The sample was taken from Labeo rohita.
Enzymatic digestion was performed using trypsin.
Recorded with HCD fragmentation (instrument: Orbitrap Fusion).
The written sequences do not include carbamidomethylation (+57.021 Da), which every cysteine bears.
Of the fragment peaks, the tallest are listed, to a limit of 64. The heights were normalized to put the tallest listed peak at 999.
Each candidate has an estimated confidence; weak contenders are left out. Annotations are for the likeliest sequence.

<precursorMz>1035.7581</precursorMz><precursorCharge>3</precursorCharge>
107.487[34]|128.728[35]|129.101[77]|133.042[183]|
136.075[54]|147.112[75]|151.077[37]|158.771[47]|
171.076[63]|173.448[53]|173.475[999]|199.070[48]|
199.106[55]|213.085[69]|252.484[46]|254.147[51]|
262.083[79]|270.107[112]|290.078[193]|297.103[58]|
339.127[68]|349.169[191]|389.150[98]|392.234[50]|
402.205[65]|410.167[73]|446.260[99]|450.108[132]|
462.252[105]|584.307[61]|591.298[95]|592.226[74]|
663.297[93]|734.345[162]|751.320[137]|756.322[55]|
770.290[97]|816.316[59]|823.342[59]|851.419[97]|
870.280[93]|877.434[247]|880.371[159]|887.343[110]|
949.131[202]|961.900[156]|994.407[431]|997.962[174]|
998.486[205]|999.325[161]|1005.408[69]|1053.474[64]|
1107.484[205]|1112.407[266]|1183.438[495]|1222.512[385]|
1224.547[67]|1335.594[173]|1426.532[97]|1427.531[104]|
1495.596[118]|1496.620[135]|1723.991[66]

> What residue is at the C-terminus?
K, that is, lysine.

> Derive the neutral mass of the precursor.
It comes to 3104.252 Da, via (m/z − 1.00728) × 3.

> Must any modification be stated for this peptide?
No, none to report.

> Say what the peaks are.
147.112 [y1 +K], 349.169 [y3 +SD], 462.252 [y4 +L], 591.298 [y5 +E], 751.320 [y6 +C], 880.371 [y7 +E], 994.407 [y8 +N], 1107.484 [y9 +I], 1222.512 [y10 +D], 1335.594 [y11 +L], 961.900 [y17 2+], 290.078 [b2 +CE], 450.108 [b3 +C], 870.280 [b7], 999.325 [b8 +E], 1112.407 [b9 +I], 1183.438 [b10 +A], 592.226 [b10 2+], 770.290 [b14 2+], 129.101 [y1-H2O], 133.042 [a1], 262.083 [a2], 213.085 [int. PD], 270.107 [int. PDG]

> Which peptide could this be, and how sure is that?
CECPEGHEIAPDGSACLDINECELSDK
Conf.: very strong, 99%
Close rivals: none

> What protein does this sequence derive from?
Fibrillin-1 (ROHU_027527, A0A498M6Z5), residues 1069 to 1095.

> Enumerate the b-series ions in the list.
b2, b3, b7, b8, b9, b10 and b14.

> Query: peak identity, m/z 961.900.
The peak at m/z 961.900 is the ion y17 2+, which here means the last 17 residues (PDGSACLDINECELSDK), charge 2+.